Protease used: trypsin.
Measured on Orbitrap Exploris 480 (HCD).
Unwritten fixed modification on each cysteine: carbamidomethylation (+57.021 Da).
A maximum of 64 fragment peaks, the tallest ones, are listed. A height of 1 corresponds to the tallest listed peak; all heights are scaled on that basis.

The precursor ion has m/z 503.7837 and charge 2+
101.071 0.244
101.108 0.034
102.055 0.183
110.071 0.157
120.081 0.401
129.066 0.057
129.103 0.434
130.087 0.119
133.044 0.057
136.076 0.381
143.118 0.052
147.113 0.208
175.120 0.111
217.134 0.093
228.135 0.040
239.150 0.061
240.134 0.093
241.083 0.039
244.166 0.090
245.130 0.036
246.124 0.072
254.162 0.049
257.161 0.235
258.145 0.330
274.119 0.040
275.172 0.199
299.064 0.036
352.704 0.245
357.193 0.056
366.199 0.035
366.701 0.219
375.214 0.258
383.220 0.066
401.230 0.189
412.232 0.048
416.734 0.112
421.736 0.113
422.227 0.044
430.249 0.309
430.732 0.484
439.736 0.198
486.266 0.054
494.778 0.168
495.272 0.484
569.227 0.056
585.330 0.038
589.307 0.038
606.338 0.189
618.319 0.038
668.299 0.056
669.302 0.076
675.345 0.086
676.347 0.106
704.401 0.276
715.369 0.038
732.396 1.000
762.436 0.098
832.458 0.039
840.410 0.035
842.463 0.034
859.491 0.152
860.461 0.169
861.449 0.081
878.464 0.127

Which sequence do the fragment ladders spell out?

Precursor neutral mass is 1005.553 Da (m/z 503.7837, charge state 2+).

y series, C-terminal end first, starting from the mass of water plus a proton (19.018):
y1 147.113: +128.095 = K
y2 275.172: +128.059 = Q
y3 412.232: +137.060 = H
y5 606.338: +194.106 = perhaps P + P
y6 762.436: +156.098 = R
y7 859.491: +97.055 = P
Subtracting the last y ion from MH+: 147.07 = F

b series from the N-terminal end, starting value H+ (1.007):
b2 245.130: +244.123 = a gap consistent with F + P, or L/I + M
b3 401.230: +156.100 = R
b? 732.396: +331.166 = a gap of unknown composition
b? 860.461: +128.065 = Q
Gap between the last b ion and the whole peptide (MH+, less water): 128.09 = K

These steps get as far as FPR{194.106}HQK, leaving the gaps open.

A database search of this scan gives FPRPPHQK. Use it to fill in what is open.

194.106 Da is PP, whose residues add up to 194.106.
Calculated mass 1005.551 Da; observed 1005.553 Da.

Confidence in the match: 99%
What each peak is: 101.071 Q immonium | 101.108 K immonium | 110.071 H immonium | 120.081 F immonium | 129.103 y_1-H2O | 130.087 y_1-NH3 | 147.113 y_1 | 217.134 a_2 | 245.130 b_2 | 254.162 internal PR | 257.161 y_2-H2O | 258.145 y_2-NH3 | 275.172 y_2 | 366.701 b_6++ | 383.220 b_3-H2O | 401.230 b_3 | 412.232 y_3 | 421.736 y_7-NH3++ | 430.249 y_7++ | 430.732 b_7++ | 494.778 precursor-H2O++ | 495.272 precursor-NH3++ | 585.330 internal PRPPH | 589.307 y_5-NH3 | 606.338 y_5 | 704.401 a_6 | 715.369 b_6-NH3 | 732.396 b_6 | 762.436 y_6 | 832.458 a_7 | 842.463 y_7-NH3 | 859.491 y_7 | 860.461 b_7